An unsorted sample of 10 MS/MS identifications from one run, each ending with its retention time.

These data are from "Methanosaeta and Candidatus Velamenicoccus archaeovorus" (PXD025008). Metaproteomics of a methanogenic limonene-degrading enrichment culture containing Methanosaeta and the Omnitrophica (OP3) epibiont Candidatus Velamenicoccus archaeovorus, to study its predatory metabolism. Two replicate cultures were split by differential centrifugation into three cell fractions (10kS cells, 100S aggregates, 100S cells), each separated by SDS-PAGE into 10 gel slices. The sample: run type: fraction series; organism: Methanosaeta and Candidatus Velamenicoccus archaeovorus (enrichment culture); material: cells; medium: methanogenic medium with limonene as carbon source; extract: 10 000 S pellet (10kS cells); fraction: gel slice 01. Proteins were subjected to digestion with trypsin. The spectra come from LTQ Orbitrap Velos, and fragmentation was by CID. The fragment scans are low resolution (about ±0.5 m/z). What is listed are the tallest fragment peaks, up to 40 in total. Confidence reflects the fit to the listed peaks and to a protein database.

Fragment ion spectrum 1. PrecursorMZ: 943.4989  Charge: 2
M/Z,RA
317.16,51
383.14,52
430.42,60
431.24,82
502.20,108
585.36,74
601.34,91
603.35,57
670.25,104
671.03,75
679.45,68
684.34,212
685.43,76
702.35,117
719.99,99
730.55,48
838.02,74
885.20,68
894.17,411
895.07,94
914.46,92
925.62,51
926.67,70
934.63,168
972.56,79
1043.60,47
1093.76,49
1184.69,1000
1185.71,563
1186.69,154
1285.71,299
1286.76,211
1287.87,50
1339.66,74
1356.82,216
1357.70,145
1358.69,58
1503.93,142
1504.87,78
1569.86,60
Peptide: VPGEFATPDEINSVILGK
Estimated confidence: 99%
Peak annotations:
y3	317.16
y4	430.42
y7	730.55
y9	972.56
y11	1184.69
y12	1285.71
y13	1356.82
y14	1503.93
y17^2	894.17
b4	383.14
b6	601.34
b7	702.35
b9	914.46
b10	1043.60
b13	1357.70
b15	1569.86
y17-18^2	885.20
b7-18	684.34
a5	502.20
prec-18^2	934.63
b7-18 13C	685.43
y11 13C	1185.71
y12 13C	1286.76
b13 13C	1358.69
y14 13C	1504.87
RT (min): 67.0

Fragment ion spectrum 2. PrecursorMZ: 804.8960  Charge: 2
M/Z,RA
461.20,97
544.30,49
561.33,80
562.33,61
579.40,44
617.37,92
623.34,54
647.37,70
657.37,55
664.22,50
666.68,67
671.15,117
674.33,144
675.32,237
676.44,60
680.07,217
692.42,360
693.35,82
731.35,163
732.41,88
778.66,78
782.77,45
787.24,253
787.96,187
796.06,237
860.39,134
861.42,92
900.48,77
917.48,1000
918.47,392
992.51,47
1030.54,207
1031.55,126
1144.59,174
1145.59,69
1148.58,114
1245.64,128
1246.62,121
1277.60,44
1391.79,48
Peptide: SYLTNIGENGVENAK
Estimated confidence: 99%
Peak annotations:
y4	461.20
y6	617.37
y7	731.35
y8	860.39
y9	917.48
y10	1030.54
y11	1144.59
y12	1245.64
y12^2	623.34
y13^2	680.07
b5	579.40
b6	692.42
b9	992.51
b11	1148.58
b12	1277.60
b13	1391.79
y9-17	900.48
b5-18	561.33
b6-18	674.33
b6-17	675.32
prec-18^2	796.06
b6-17 13C	676.44
b6 13C	693.35
y9 13C	918.47
y11 13C	1145.59
y12 13C	1246.62
RT (min): 41.0

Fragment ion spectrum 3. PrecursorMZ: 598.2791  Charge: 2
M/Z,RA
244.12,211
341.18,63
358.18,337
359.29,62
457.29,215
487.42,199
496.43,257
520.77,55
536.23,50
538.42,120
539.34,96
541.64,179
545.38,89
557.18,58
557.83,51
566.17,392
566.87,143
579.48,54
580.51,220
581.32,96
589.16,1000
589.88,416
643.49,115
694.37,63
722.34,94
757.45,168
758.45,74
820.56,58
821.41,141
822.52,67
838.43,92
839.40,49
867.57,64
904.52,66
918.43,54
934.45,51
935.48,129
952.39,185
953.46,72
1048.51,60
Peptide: FGSM[Oxidation]NWVNPK
Estimated confidence: 99%
Peak annotations:
y2	244.12
y3	358.18
y4	457.29
y5	643.49
y6	757.45
y7	904.52
y8^2	496.43
y9	1048.51
b7	838.43
b8	952.39
y3-17	341.18
y8-18^2	487.42
b5-17	536.23
b6-17	722.34
b7-17	821.41
b8-18	934.45
b8-17	935.48
prec-18^2	589.16
y3 13C	359.29
y6 13C	758.45
b7-17 13C	822.52
b7 13C	839.40
b8 13C	953.46
RT (min): 34.1

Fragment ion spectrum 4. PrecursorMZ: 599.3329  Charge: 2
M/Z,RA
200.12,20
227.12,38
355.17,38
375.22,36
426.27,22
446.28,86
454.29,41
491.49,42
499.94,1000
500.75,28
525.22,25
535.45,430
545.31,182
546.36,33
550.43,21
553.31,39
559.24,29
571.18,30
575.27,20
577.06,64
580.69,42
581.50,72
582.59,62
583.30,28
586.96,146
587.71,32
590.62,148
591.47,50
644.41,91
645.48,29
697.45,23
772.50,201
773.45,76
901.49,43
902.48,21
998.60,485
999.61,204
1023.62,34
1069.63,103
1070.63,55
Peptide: KAPEQVVAAER
Estimated confidence: 99%
Peak annotations:
y3	375.22
y4	446.28
y5	545.31
y6	644.41
y7	772.50
y8	901.49
y9	998.60
y9^2	499.94
y10	1069.63
y10^2	535.45
b2	200.12
b4	426.27
b10	1023.62
prec-18^2	590.62
y5 13C	546.36
y6 13C	645.48
y7 13C	773.45
y8 13C	902.48
y9 13C	999.61
y10 13C	1070.63
RT (min): 15.6

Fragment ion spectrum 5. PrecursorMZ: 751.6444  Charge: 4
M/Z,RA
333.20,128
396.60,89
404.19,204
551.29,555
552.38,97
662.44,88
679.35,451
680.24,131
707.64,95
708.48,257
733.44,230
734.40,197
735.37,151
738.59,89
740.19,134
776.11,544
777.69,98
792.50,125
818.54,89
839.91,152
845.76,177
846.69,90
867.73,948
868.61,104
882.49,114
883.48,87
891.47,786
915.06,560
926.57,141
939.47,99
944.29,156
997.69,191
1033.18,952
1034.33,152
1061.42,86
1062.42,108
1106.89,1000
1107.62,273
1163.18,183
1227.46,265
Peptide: LLELWQVPQAVATDKDDAAFLQFAASR
Estimated confidence: 99%
Peak annotations:
y3	333.20
y4	404.19
y5	551.29
y6	679.35
y7	792.50
y8	939.47
y20^2	1061.42
y23^3	845.76
y25^3	926.57
b7	882.49
b9	1107.62
b18^2	997.69
b19^2	1033.18
b20^2	1106.89
b21^2	1163.18
b22^2	1227.46
y5 13C	552.38
y6 13C	680.24
RT (min): 74.9

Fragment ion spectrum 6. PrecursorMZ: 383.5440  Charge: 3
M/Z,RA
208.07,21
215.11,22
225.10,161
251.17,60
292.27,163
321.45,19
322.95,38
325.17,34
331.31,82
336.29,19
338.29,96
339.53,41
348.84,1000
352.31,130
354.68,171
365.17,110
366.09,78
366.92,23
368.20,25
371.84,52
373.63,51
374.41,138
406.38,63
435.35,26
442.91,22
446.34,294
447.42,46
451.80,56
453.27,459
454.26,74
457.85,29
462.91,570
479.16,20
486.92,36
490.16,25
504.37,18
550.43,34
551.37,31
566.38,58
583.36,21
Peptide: SHIDIHGLTR
Estimated confidence: 99%
Peak annotations:
y4	446.34
y5	583.36
y5^2	292.27
y6^2	348.84
y7^2	406.38
y8^2	462.91
y9^3	354.68
b2	225.10
b3	338.29
b4	453.27
b5	566.38
b6^2	352.31
y4 13C	447.42
b4 13C	454.26
RT (min): 26.8

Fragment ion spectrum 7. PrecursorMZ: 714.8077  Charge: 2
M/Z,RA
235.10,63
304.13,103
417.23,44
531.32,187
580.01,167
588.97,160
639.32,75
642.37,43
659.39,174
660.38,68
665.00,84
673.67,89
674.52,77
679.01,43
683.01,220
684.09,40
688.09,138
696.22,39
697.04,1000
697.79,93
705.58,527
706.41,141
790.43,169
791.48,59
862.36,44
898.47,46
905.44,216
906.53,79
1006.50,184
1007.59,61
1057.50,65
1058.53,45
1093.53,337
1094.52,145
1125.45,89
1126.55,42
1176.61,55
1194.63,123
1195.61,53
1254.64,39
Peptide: M[Oxidation]STSTDMQNIER
Estimated confidence: 99%
Peak annotations:
y2	304.13
y3	417.23
y4	531.32
y5	659.39
y6	790.43
y7	905.44
y8	1006.50
y9	1093.53
y10	1194.63
b2	235.10
b6	639.32
b8	898.47
b10	1125.45
b11	1254.64
y5-17	642.37
y10-18	1176.61
y10-18^2	588.97
prec-18^2	705.58
y5 13C	660.38
y6 13C	791.48
y7 13C	906.53
y8 13C	1007.59
y9 13C	1094.52
b10 13C	1126.55
y10 13C	1195.61
RT (min): 23.3

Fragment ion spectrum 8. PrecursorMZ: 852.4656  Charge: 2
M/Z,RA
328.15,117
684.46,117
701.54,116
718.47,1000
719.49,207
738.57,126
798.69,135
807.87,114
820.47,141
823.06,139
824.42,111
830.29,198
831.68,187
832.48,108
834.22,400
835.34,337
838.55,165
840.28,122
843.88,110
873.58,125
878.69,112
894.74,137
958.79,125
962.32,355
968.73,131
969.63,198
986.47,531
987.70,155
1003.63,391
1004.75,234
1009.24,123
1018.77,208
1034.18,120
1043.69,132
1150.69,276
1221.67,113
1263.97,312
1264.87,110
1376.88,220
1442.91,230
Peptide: NNVLLM[Oxidation]GDIPFLVSR
Estimated confidence: 90%
Peak annotations:
y6	718.47
y7	831.68
y9	1003.63
y10	1150.69
y11	1263.97
y12	1376.88
y13^2	738.57
b3	328.15
b8	873.58
b9	986.47
b13	1442.91
b6-17	684.46
b9-17	969.63
b6 or y6-17	701.54
prec-18^2	843.88
y6 13C	719.49
y9 13C	1004.75
y11 13C	1264.87
RT (min): 72.8

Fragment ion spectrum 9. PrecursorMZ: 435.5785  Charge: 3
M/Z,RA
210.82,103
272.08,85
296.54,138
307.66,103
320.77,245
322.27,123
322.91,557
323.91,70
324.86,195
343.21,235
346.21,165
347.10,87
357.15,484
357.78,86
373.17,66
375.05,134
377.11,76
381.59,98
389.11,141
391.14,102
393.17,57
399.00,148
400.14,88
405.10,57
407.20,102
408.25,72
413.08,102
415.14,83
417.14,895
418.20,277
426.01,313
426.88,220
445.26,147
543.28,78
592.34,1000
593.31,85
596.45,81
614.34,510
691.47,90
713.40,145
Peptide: LDSVQAVFLNAK
Estimated confidence: 99%
Peak annotations:
y4	445.26
y5	592.34
y6	691.47
y6^2	346.21
y7^2	381.59
y11^2	596.45
b4	415.14
b5	543.28
b6	614.34
b6^2	307.66
b7	713.40
b7^2	357.15
y5 13C	593.31
RT (min): 53.2

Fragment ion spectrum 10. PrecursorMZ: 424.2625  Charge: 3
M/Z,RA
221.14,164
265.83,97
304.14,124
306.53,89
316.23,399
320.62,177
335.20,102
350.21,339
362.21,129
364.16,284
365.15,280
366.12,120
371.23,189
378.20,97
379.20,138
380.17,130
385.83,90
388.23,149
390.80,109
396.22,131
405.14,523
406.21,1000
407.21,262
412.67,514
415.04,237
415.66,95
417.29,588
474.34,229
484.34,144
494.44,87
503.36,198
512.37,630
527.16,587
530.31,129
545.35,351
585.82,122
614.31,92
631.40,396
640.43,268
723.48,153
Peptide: KAVDLITLIER
Estimated confidence: 99%
Peak annotations:
y2	304.14
y3	417.29
y4	530.31
y4^2	265.83
y5	631.40
y5^2	316.23
b5	527.16
b6	640.43
b6^2	320.62
b7^2	371.23
b9^2	484.34
b4-18	396.22
RT (min): 59.8